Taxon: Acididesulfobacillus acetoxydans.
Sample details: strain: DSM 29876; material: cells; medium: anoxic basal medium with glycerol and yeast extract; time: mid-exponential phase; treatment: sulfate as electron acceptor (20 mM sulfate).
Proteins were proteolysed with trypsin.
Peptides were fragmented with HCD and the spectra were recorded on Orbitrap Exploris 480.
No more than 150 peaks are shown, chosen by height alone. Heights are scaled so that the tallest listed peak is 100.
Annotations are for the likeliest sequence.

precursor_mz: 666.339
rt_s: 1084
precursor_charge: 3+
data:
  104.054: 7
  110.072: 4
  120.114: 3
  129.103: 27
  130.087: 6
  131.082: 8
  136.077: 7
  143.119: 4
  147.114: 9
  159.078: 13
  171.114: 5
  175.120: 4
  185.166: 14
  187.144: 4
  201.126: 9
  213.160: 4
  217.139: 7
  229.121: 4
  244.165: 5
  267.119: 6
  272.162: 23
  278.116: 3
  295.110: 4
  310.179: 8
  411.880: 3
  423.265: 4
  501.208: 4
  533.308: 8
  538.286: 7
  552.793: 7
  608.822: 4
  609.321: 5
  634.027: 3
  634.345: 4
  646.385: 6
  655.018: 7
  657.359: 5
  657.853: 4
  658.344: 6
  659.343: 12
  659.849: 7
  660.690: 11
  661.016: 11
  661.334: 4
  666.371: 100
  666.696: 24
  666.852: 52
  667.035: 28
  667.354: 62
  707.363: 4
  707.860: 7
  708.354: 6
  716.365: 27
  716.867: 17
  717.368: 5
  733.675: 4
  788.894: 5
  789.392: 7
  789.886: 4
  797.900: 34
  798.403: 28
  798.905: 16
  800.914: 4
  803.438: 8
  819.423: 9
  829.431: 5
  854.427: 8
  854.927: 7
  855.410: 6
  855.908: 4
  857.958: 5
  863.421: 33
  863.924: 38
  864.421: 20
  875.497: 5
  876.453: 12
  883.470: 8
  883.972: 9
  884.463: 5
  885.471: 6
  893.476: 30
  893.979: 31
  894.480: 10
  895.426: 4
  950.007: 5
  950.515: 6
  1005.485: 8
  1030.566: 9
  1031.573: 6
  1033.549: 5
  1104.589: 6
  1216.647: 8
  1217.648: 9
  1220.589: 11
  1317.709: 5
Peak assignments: y15^2 M+1 at 863.924 | y14^2 at 797.900 | y15^2 at 863.421 | y14^2 M+1 at 798.403 | y1-18 at 129.103 | y13^2 at 716.365 | b3 at 272.162 | y15^2 M+2 at 864.421 | y13^2 M+1 at 716.867 | y14^2 M+2 at 798.905 | b2 at 159.078 | y12^2 at 659.343 | int(DL-28) at 201.126 | y1 at 147.114 | y11 M+1 at 1217.648 | y9 at 1030.566 | y6 at 803.438 | y11 at 1216.647 | y15-18^2 at 854.427 | y2 at 310.179 | a2 at 131.082 | y4 at 538.286 | imm M at 104.054 | y12^2 M+1 at 659.849 | y14-17^2 at 789.392 | y15-18^2 M+1 at 854.927 | imm Y at 136.077 | y13-17^2 at 707.860 | int(MY-28) at 267.119 | y9 M+1 at 1031.573 | y1-17 at 130.087 | int(GI) at 171.114 | y11^2 M+1 at 609.321 | a3 at 244.165 | y13^2 M+2 at 717.368 | y14-18^2 at 788.894 | y12 at 1317.709 | int(MY) at 295.110 | y13-18^2 at 707.363 | y11^2 at 608.822 | y3 at 423.265 | int(DL) at 229.121 | imm H at 110.072 | int(GI-28) at 143.119 | int(YN) at 278.116
Proposed peptides:
- TGIMYNTGEGGLHKDLYK (confident, 99%)
Modified residues: none | Theoretical neutral mass: 1995.9724 Da | Explained intensity: 45% | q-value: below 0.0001 | From protein: glutamate synthase (NADPH) (DEACI_1341, A0A8S0W2H4) | Species: Acididesulfobacillus acetoxydans | Neutral mass: 1995.995 Da | Stretches of unproven order: T1-G2, G8-E9, G10-L12, H13-K14